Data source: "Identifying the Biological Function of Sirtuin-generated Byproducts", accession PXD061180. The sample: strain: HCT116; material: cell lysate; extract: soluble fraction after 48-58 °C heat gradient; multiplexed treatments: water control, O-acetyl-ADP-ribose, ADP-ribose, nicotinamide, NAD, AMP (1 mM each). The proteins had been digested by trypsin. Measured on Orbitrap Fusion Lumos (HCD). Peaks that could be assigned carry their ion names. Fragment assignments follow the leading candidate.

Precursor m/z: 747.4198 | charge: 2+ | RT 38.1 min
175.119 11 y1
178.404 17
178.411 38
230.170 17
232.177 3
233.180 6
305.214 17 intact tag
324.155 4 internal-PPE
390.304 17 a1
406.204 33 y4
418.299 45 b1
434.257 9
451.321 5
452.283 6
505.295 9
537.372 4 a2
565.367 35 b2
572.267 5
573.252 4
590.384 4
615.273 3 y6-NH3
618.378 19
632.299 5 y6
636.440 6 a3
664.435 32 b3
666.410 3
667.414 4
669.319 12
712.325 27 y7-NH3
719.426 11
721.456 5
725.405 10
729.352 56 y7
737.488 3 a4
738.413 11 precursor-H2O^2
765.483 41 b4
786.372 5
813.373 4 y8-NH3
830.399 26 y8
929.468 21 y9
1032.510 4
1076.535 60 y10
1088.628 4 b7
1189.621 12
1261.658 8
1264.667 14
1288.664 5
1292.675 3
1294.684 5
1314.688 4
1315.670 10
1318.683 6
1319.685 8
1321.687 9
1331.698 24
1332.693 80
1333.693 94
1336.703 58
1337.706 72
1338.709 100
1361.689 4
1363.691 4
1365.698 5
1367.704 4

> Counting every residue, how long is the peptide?
It contains 11 residues.

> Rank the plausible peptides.
1. (tmtpro)-LFVTPPEGSSR | secure

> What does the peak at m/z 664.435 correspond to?
m/z 664.435 corresponds to b3, i.e. the first 3 residues (LFV), charge 1+.